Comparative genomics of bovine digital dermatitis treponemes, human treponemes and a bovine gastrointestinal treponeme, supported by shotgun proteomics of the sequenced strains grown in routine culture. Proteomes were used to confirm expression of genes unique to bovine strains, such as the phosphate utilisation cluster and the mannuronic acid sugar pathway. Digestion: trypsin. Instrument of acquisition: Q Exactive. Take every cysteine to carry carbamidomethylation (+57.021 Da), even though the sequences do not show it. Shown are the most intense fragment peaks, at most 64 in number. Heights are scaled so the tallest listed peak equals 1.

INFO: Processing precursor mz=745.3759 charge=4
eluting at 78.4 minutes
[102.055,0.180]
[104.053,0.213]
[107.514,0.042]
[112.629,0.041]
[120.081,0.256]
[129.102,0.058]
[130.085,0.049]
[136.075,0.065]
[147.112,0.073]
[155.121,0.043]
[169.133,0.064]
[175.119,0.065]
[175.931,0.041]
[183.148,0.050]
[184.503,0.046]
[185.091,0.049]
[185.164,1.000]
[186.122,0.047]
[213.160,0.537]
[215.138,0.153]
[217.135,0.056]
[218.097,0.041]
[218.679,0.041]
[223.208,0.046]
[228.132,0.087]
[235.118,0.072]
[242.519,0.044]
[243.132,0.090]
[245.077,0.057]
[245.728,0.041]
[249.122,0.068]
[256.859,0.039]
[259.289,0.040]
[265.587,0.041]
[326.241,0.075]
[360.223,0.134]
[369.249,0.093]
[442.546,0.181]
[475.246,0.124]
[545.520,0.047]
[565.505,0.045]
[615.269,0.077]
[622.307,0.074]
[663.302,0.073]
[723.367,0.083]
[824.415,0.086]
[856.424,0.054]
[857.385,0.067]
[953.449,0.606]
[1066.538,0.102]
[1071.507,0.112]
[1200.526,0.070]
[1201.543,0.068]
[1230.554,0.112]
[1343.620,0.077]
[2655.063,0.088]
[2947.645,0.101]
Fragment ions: 147.112 [y1], 360.223 [y3], 475.246 [y4], 723.367 [y6], 824.415 [y7], 953.449 [y8], 1066.538 [y9], 213.160 [b2], 326.241 [b3], 129.102 [y1-H2O], 130.085 [y1-NH3], 185.164 [a2], 215.138 [internal IT], 228.132 [internal LN], 235.118 [internal PH], 243.132 [internal IE], 245.077 [internal DE], 249.122 [internal TF], 102.055 [imm. E], 104.053 [imm. M], 120.081 [imm. F], 136.075 [imm. Y]
Best candidate: VIITPHVGSYTDEAALNMIETTFDNVK
Est. probability: 90%
Mods: none
Molecular formula: C132H208N32O44S
Calculated monoisotopic mass: 2977.4743 Da
Cleavages seen: 9 of 26
Measured neutral mass: 2977.474 Da